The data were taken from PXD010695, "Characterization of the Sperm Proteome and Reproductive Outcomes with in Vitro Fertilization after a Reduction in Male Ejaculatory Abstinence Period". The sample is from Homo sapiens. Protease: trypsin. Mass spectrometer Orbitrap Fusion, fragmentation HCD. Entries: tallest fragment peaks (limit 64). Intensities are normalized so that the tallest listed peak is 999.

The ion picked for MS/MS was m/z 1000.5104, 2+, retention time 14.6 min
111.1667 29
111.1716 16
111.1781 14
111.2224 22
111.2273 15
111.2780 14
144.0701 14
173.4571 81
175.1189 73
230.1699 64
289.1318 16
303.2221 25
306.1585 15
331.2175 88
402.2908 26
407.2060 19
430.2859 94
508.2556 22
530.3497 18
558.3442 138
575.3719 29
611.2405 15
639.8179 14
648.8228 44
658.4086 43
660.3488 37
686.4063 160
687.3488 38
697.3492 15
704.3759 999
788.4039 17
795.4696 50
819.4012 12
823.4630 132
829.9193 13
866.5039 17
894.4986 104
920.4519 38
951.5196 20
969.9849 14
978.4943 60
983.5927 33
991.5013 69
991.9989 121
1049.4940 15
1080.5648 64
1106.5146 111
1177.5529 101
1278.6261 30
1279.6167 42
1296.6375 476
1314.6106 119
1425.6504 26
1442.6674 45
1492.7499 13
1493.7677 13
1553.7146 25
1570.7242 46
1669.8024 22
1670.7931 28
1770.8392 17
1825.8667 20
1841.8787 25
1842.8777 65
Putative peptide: [TMT6plex]-TVQQHAGETDPVTTMR, probability 0.99
Modifications: a TMT 6/10/11-plex tag on the N-terminus
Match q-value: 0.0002
Protein match: Hydroxyacylglutathione hydrolase, mitochondrial (HAGH, Q16775)
Residues: 279-294
Order not fixed by the main ion series: none
Annotation: y1 175.1189 | tag ion 230.1699 | y2-NH3 289.1318 | a1 303.2221 | y2 306.1585 | b1 331.2175 | a2 402.2908 | y3 407.2060 | b2 430.2859 | y4 508.2556 | a3 530.3497 | b3 558.3442 | b10-H2O 2+ 639.8179 | b10 2+ 648.8228 | a4 658.4086 | b4 686.4063 | y6-NH3 687.3488 | b11 2+ 697.3492 | y6 704.3759 | b13-H2O 2+ 788.4039 | a5 795.4696 | y7 819.4012 | b5 823.4630 | a6 866.5039 | b6 894.4986 | y8 920.4519 | b7 951.5196 | prec-H2O 2+ 991.5013 | prec-NH3 2+ 991.9989 | y9 1049.4940 | b8 1080.5648 | y10 1106.5146 | y11 1177.5529 | b10-H2O 1278.6261 | b10-NH3 1279.6167 | b10 1296.6375 | y12 1314.6106 | y13-NH3 1425.6504 | y13 1442.6674 | b12 1492.7499 | y14 1570.7242 | y15 1669.8024 | y15 iso1 1670.7931